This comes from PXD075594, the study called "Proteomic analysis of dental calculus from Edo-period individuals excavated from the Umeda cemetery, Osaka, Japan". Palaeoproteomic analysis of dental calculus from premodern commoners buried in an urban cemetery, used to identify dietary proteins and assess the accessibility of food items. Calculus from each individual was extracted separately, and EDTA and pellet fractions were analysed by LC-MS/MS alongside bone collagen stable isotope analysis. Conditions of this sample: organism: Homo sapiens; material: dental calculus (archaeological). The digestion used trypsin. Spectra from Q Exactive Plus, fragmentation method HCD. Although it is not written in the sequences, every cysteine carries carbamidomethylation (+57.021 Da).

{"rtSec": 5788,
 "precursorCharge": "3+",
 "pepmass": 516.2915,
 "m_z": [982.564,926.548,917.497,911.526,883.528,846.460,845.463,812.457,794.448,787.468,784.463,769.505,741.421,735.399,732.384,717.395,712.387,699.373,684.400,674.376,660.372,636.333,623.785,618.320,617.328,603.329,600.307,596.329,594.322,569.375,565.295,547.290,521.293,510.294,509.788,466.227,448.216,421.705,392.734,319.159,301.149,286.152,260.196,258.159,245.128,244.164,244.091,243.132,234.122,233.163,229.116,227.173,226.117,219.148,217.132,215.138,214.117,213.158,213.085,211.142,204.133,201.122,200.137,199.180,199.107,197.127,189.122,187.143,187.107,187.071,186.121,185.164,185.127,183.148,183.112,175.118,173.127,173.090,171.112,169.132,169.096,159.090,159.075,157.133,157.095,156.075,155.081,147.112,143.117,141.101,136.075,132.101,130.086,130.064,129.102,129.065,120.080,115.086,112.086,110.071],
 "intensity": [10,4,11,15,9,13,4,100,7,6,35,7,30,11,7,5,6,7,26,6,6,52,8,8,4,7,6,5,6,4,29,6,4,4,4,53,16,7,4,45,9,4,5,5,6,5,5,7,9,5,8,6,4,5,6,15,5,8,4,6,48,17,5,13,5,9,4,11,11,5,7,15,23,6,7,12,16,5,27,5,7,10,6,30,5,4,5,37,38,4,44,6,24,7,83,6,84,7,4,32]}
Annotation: y1 (147.112) | y2 (204.133) | y3 (319.159) | y4 (466.227) | y5 (565.295) | y6 (636.333) | y7 (735.399) | b2 (201.122) | b5 (569.375) | b6 (684.400) | b7 (741.421) | b8 (812.457) | b9 (911.526) | b10 (982.564) | y1-H2O (129.102) | y1-NH3 (130.086) | y2-H2O (186.121) | y2-NH3 (187.107) | y3-H2O (301.149) | y4-H2O (448.216) | y5-H2O (547.290) | y6-H2O (618.320) | y7-H2O (717.395) | b2-H2O (183.112) | b8-H2O (794.448) | a2 (173.127) | a8 (784.463) | a9 (883.528) | int GA (129.065) | int AV-CO (143.117) | int AV (171.112) | int VL-CO (185.164) | int VL (213.158) | int LD (229.116) | int DGA (244.091) | imm. R-NH3 (112.086) | imm. F (120.080)
Top hit: SLRVLDGAVAVFDGK
Confidence: 99%
Molecular formula: C69H115N19O21 | Monoisotopic mass: 1545.8515 Da | Mass error: +0.8 ppm | Explained intensity: 64% | Cleavages seen: 11 of 14 | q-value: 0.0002 | Order not shown by the fragments: S1-L2, R3-L5